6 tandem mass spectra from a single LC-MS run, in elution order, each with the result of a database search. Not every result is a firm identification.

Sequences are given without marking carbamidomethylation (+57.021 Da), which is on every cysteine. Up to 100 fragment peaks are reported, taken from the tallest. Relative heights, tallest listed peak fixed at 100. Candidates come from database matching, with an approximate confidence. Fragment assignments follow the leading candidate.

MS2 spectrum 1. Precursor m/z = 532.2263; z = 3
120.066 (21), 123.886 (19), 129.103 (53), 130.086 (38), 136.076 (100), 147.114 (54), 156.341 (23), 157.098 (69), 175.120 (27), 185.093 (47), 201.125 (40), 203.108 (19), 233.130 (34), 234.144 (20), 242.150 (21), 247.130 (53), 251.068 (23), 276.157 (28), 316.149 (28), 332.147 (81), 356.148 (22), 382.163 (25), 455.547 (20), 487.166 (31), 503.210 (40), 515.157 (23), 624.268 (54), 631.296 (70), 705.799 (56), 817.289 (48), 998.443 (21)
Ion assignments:
y(1)-H2O	129.103
y(1)-NH3	130.086
Imm-Y	136.076
y(1)	147.114
a(2)	157.098
b(2)	185.093
y(2)	276.157
y(5)²⁺	316.149
internal PEE	356.148
y(10)²⁺	624.268
y(5)	631.296
y(11)²⁺	705.799
Likeliest peptide: SPYSYDHNPEEEK
ID confidence: 90%

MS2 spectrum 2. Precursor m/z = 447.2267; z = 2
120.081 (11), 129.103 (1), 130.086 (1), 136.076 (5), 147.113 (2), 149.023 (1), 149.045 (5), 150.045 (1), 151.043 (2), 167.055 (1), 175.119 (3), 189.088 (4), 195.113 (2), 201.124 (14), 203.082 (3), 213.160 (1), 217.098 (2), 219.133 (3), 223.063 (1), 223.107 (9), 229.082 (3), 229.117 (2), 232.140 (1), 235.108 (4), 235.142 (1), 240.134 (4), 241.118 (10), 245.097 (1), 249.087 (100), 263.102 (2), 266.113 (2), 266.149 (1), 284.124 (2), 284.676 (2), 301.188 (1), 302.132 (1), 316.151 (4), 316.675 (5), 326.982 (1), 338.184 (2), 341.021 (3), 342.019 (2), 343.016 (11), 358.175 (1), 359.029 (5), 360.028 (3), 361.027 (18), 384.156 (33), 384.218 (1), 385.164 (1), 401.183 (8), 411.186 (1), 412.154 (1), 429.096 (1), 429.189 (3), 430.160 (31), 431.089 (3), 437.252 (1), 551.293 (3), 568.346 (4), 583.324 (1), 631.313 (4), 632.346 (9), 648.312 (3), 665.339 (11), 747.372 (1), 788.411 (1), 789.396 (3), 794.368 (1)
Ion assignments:
Imm-Y	136.076
y(1)	175.119
a(2)	201.124
b(2)	229.117
y(2)	338.184
y(3)	437.252
y(4)	551.293
y(5)-NH3	648.312
y(5)	665.339
Likeliest peptide: DLNNVYR
ID confidence: 70%

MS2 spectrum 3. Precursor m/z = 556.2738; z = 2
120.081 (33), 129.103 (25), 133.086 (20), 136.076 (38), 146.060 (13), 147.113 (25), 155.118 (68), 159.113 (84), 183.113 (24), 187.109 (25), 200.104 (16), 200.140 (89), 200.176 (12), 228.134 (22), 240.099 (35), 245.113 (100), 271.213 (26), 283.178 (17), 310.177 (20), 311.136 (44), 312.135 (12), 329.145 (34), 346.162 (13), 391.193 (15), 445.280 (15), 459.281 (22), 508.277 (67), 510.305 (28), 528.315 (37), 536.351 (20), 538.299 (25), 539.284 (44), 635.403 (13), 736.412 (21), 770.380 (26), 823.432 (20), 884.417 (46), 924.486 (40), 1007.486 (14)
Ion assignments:
Imm-F	120.081
y(1)-H2O	129.103
Imm-Y	136.076
y(1)	147.113
a(2)	200.140
b(2)	228.134
y(2)	310.177
y(4)	508.277
y(6)	770.380
y(7)	884.417
Likeliest peptide: NLNFDPTYK
ID confidence: 85%

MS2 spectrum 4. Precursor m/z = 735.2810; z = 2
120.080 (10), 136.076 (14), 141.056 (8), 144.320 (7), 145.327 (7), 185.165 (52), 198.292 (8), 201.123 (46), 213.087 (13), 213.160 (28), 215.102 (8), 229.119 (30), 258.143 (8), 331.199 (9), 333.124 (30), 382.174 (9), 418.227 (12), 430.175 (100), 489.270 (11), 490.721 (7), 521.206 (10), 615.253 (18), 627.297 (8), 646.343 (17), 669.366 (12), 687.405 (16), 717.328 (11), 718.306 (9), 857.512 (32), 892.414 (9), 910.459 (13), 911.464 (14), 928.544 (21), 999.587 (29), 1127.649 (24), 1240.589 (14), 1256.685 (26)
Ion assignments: no ion series assigned
Likeliest peptide: unknown
Part of the spectrum fits: LVEGAAAGIVVASPSK, charge 2, m/z 734.92; its peaks: b(2) 213.160, y(3) 331.199, y(4) 418.227, y(5) 489.270, y(7) 687.405, y(9) 857.512, y(10) 928.544, y(11) 999.587, y(13) 1127.649, y(14) 1256.685

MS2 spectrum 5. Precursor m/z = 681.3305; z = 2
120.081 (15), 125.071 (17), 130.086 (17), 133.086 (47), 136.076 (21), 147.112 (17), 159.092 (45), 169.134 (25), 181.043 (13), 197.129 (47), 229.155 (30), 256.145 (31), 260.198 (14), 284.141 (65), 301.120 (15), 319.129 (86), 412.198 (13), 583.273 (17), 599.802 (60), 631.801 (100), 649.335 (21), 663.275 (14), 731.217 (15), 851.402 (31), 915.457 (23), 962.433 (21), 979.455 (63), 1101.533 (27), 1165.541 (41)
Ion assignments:
y(1)-NH3	130.086
y(1)	147.112
Imm-W	159.092
a(2)	169.134
b(2)	197.129
internal PW-CO	256.145
y(2)	260.198
internal PW	284.141
internal PWQ	412.198
y(8)²⁺	583.273
y(9)-CH4SO²⁺	599.802
y(9)²⁺	631.801
parent-CH4SO²⁺	649.335
y(6)	851.402
y(7)-CH4SO	915.457
y(7)-NH3	962.433
y(7)	979.455
y(8)-CH4SO	1101.533
y(8)	1165.541
Likeliest peptide: VPWQEEWM[Oxidation]IK
ID confidence: 98%

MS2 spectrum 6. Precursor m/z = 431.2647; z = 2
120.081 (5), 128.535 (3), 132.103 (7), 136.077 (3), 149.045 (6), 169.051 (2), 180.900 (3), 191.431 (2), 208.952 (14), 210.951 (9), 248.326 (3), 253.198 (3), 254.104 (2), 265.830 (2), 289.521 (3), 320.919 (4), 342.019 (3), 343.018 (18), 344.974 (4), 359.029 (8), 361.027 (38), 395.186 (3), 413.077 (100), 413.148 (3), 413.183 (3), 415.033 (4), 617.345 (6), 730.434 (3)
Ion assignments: no ion series assigned
Likeliest peptide: no peptide assigned

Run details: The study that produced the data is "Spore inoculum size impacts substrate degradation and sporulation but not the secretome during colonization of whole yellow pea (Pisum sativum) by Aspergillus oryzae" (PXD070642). The study covers Lathyrus oleraceus and Aspergillus oryzae RIB40. The study asks how spore inoculum size affects solid-state fermentation of whole yellow pea by Aspergillus oryzae, grown for 7 days. Aqueous extracts of colonized peas from different inoculum sizes were compared by secretome proteomics, alongside enzyme assays, colonization, biomass loss and sporulation. The sample: material: aqueous extract of colonized pea; time: 7 days; medium: whole yellow pea (solid-state fermentation). The peptides result from digestion with trypsin. The mass spectrometer used for acquisition was Orbitrap Exploris 480.